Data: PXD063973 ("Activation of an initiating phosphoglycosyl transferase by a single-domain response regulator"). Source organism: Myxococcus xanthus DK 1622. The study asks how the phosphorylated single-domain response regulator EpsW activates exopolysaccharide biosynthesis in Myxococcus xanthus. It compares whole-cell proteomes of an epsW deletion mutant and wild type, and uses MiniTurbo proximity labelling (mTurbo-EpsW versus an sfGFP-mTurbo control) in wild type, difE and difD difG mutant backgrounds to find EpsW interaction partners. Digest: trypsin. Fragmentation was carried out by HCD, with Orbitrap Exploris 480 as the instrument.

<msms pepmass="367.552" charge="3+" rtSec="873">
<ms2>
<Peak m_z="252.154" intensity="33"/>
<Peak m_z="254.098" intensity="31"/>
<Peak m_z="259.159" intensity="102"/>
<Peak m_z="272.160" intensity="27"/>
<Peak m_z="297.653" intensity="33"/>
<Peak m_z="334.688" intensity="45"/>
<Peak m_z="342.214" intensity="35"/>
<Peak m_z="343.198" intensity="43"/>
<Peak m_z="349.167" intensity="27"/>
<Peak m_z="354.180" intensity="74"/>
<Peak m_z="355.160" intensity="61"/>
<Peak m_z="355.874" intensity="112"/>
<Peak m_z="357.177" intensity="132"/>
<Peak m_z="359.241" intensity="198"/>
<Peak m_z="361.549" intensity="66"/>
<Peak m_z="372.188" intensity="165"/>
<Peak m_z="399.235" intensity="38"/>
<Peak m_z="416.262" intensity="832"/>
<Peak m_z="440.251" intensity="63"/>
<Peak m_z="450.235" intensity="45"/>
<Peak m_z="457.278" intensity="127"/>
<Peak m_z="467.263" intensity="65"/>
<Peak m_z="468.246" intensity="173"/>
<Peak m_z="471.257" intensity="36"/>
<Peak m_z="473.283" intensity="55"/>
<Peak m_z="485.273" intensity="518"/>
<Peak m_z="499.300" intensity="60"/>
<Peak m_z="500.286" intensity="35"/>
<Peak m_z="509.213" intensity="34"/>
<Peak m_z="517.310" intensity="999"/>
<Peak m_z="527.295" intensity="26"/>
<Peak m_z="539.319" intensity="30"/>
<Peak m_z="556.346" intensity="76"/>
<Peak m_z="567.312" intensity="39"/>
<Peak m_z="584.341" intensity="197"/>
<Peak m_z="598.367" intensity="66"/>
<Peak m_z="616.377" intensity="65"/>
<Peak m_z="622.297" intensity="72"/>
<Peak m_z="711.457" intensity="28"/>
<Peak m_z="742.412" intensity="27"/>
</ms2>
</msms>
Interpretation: KNEIVTGIAR
Chance of being right: 99%
Other contenders: n/a
Modifications: none; Cleavages seen: 5 of 9; Protein: Transcription termination/antitermination protein NusA (nusA, Q1DAM8); Protein positions: 169-178; Organism: Myxococcus xanthus; Measured neutral mass: 1099.634 Da
Matched peaks: 359.241 [y(3)], 416.262 [y(4)], 517.310 [y(5)], 259.159 [y(5)^2], 616.377 [y(6)], 372.188 [b(3)], 485.273 [b(4)], 584.341 [b(5)], 343.198 [b(6)^2], 742.412 [b(7)], 342.214 [y(3)-17], 399.235 [y(4)-17], 499.300 [y(5)-18], 500.286 [y(5)-17], 598.367 [y(6)-18], 711.457 [y(7)-18], 354.180 [b(3)-18], 355.160 [b(3)-17], 467.263 [b(4)-18], 468.246 [b(4)-17], 567.312 [b(5)-17], 334.688 [b(6)-17^2], 457.278 [a(4)], 556.346 [a(5)], 361.549 [parent-18^3], 272.160 [int(TGI)], 357.177 [int(NEI)]